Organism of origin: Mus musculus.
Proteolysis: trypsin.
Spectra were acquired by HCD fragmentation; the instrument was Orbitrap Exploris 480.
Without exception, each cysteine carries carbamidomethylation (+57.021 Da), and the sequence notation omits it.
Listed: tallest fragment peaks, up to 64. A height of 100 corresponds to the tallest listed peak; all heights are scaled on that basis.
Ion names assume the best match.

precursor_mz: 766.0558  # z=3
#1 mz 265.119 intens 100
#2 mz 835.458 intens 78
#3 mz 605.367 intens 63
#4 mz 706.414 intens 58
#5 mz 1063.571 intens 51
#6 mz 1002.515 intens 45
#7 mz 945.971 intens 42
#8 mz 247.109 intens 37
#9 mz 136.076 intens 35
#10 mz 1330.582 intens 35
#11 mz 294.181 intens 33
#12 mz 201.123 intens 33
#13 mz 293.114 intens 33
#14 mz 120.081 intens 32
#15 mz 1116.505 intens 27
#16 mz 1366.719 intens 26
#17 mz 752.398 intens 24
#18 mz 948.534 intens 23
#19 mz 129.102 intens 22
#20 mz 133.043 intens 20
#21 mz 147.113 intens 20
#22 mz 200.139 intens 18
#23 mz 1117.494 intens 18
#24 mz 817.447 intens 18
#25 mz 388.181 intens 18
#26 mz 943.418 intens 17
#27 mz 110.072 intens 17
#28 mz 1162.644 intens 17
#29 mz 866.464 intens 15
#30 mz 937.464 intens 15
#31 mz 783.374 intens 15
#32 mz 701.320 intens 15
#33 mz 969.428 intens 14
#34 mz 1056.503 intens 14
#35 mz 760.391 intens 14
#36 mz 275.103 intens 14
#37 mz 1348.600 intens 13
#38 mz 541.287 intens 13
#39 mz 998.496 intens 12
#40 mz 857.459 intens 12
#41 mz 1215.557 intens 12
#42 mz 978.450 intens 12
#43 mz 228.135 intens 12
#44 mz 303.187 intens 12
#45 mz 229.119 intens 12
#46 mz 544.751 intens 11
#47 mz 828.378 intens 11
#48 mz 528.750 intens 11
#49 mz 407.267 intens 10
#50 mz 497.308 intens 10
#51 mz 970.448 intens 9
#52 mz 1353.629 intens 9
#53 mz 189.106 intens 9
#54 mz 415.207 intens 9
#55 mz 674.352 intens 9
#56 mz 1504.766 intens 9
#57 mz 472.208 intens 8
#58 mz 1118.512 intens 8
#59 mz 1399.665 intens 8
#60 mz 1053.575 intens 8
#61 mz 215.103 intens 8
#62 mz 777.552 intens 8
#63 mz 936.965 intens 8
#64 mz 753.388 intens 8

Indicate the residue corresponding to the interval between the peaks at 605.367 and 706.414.
Here the gap is 101.047, a match for threonine (T) with its residue mass of 101.048.

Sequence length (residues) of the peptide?
The peptide has 19 residues.

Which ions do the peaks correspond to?
147.113 -> y(1)+ | 294.181 -> y(2)+ | 407.267 -> y(3)+ | 605.367 -> y(5)+ | 303.187 -> y(5)++ | 706.414 -> y(6)+ | 835.458 -> y(7)+ | 948.534 -> y(8)+ | 1063.571 -> y(9)+ | 1162.644 -> y(10)+ | 1366.719 -> y(12)+ | 752.398 -> y(13)++ | 945.971 -> y(16)++ | 1002.515 -> y(17)++ | 293.114 -> b(2)+ | 1348.600 -> b(11)+ | 129.102 -> y(1)-H2O+ | 817.447 -> y(7)-H2O+ | 936.965 -> y(16)-H2O++ | 937.464 -> y(16)-NH3++ | 275.103 -> b(2)-H2O+ | 388.181 -> b(3)-H2O+ | 969.428 -> b(8)-H2O+ | 1116.505 -> b(9)-H2O+ | 1215.557 -> b(10)-H2O+ | 1330.582 -> b(11)-H2O+ | 265.119 -> a(2)+ | 200.139 -> int NL-CO | 201.123 -> int DI-CO | 215.103 -> int VD | 228.135 -> int NL | 229.119 -> int DI | 110.072 -> immonium H | 120.081 -> immonium F | 133.043 -> immonium C(cam) | 136.076 -> immonium Y

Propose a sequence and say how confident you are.
EYLCNLHGFVDIETPTLFK (prob. 90%)

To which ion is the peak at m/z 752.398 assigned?
Ion y(13)++ is the peak at m/z 752.398: the last 13 residues (HGFVDIETPTLFK), charge 2+.

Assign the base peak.
The peak at m/z 265.119 belongs to a(2)+, i.e. the first 2 residues (EY), charge 1+, minus CO.

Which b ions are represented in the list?
b2 and b11.

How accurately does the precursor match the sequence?
m/z (calc) = 766.0488; error = +9.1 ppm.